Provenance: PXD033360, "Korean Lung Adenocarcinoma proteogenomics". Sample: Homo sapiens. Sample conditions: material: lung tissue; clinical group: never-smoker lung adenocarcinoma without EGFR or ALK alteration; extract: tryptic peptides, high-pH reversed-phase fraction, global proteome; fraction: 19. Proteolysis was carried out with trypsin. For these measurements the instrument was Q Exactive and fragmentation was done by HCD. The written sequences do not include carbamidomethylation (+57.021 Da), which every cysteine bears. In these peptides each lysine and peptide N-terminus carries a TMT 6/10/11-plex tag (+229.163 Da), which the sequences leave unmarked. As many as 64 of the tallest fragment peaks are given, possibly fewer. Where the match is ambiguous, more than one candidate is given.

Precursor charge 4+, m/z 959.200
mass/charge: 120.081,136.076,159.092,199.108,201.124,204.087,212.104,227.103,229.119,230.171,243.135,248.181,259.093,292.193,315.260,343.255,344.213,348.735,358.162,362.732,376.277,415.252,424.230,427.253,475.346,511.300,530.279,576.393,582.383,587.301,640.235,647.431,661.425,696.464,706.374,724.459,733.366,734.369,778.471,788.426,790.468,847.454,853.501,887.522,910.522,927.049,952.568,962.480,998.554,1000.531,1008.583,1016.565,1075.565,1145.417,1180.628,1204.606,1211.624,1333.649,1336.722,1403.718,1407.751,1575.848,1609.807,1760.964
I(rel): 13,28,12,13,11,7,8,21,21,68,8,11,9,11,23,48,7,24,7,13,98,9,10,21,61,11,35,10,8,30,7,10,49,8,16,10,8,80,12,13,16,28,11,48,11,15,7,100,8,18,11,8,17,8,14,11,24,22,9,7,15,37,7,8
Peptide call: NADGFIDLEEYIGDM(+15.99)YSHDGNTDEPEWVK (confidence 90%)
Modifications: oxidation on M15
Source protein: Calumenin (CALU, O43852)
Protein's organism: Homo sapiens
Residues the ladder does not order: Y11-I12, G13-D23
Peak identities: 962.48 b7; 376.28 y1; 734.37 b5; 230.17 tag ion; 475.35 y2; 661.43 y3; 887.52 y5; 530.28 b3; 587.30 b4; 847.45 b6; 136.08 Imm-Y; 1333.65 b10; 229.12 internal-ID; 227.10 internal-EP; 1075.57 b8; 790.47 y4; 706.37 a5; 199.11 internal-EP-CO; 120.08 Imm-F; 159.09 Imm-W; 1204.61 b9; 201.12 internal-ID-CO; 259.09 internal-EE; 415.25 b2; 243.14 internal-LE; 1016.57 y6; 998.55 y6-H2O; 358.16 internal-DLE; 344.21 b1; 1609.81 b12